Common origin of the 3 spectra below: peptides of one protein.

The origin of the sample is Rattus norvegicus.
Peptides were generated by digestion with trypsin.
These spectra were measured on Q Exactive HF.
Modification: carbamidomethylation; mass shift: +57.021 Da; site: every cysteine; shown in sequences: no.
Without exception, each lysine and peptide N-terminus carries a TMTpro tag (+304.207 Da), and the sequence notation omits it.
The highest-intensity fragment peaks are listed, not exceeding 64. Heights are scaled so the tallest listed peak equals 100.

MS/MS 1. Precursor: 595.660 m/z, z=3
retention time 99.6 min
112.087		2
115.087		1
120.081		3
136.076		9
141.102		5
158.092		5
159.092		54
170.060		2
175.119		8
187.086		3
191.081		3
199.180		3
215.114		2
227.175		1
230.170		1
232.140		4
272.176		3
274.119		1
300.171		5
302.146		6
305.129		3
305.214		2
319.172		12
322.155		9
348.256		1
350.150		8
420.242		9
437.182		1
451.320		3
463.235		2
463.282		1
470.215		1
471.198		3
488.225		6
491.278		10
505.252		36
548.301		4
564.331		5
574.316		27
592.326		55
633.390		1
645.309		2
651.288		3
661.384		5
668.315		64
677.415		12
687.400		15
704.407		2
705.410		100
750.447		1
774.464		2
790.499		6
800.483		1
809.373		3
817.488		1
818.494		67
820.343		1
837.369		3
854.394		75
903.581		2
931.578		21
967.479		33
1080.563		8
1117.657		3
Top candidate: DATLLLWYWSGR
Confidence: almost certain, 99%
Close rivals: -
Labelled peaks: y1 at 175.12, y2 at 232.14, y3 at 319.17, y4 at 505.25, y5 at 668.32, y6 at 854.39, y7 at 967.48, y8 at 1080.56, b1 at 420.24, b2 at 491.28, b3 at 592.33, b4 at 705.41, b5 at 818.49, b6 at 931.58, b7 at 1117.66, y1-NH3 at 158.09, y2-NH3 at 215.11, y3-NH3 at 302.15, y4-NH3 at 488.23, y5-NH3 at 651.29, y6-NH3 at 837.37, b3-H2O at 574.32, b4-H2O at 687.40, b5-H2O at 800.48, a2 at 463.28, a3 at 564.33, a4 at 677.42, a5 at 790.50, a6 at 903.58, int LL-CO at 199.18, int LL at 227.18, int LW-CO at 272.18, int WS at 274.12, int LW at 300.17, int WY-CO at 322.16, int WY at 350.15, int YWS at 437.18, int LWY at 463.24, Imm-R-NH3 at 112.09, Imm-Y at 136.08, Imm-W at 159.09, cleaved tag at 305.21

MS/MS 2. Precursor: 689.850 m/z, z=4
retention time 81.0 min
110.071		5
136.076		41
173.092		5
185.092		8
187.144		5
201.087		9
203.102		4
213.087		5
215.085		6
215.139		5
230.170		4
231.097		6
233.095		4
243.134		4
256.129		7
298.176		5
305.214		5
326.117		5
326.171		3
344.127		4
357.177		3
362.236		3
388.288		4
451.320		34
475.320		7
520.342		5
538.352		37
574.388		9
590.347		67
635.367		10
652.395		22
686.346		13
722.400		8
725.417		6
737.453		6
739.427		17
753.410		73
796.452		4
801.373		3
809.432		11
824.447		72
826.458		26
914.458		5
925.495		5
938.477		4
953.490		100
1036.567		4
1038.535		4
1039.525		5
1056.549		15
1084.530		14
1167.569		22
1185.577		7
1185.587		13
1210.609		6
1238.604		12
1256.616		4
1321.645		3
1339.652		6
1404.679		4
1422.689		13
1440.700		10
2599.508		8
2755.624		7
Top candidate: GLDYAEMTATTLETESSNSK
Confidence: almost certain, 99%
Close rivals: -
Labelled peaks: y1 at 451.32, y2 at 538.35, y3 at 652.40, y4 at 739.43, y5 at 826.46, y7 at 1056.55, y8 at 1185.59, b1 at 362.24, b2 at 475.32, b3 at 590.35, b4 at 753.41, b5 at 824.45, b6 at 953.49, b7 at 1084.53, b8 at 1185.58, b9 at 1256.62, y2-H2O at 520.34, y3-NH3 at 635.37, y4-NH3 at 722.40, y5-NH3 at 809.43, y6-NH3 at 938.48, y7-H2O at 1038.54, y7-NH3 at 1039.53, b8-H2O at 1167.57, b9-H2O at 1238.60, b10-H2O at 1339.65, b11-H2O at 1440.70, a4 at 725.42, a5 at 796.45, a6 at 925.50, int TA at 173.09, int TT-H2O at 185.09, int TL-CO at 187.14, int AE at 201.09, int TT at 203.10, int ET-H2O at 213.09, int MT-H2O at 215.09, int TL at 215.14, int ET at 231.10, int MT at 233.10, int LE at 243.13, Imm-Y at 136.08, cleaved tag at 305.21

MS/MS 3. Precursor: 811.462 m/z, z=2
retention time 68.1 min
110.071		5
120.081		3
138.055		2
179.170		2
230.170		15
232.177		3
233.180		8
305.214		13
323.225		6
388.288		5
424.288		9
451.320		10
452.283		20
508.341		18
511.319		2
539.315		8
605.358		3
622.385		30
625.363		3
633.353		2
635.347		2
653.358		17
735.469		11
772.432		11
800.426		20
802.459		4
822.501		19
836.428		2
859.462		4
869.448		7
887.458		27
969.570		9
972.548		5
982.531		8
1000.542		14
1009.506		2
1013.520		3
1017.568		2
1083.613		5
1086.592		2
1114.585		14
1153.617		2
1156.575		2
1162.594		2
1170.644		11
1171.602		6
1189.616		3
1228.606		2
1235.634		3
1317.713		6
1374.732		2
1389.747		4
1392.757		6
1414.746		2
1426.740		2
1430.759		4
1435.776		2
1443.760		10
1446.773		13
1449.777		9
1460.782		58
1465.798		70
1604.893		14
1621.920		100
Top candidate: FSNFSINGK
Confidence: almost certain, 99%
Close rivals: -
Labelled peaks: y1 at 451.32, y2 at 508.34, y3 at 622.39, y4 at 735.47, y5 at 822.50, y6 at 969.57, y7 at 1083.61, y8 at 1170.64, b1 at 452.28, b2 at 539.32, b3 at 653.36, b4 at 800.43, b5 at 887.46, b6 at 1000.54, b7 at 1114.59, b8 at 1171.60, y3-NH3 at 605.36, b3-H2O at 635.35, b5-H2O at 869.45, b6-H2O at 982.53, a1 at 424.29, a2 at 511.32, a3 at 625.36, a4 at 772.43, a5 at 859.46, a6 at 972.55, a7 at 1086.59, precursor-H2O++ at 802.46, precursor at 1621.92, Imm-F at 120.08, cleaved tag at 305.21

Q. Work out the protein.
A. Neurobeachin (Nbea, A0A8I6AP41).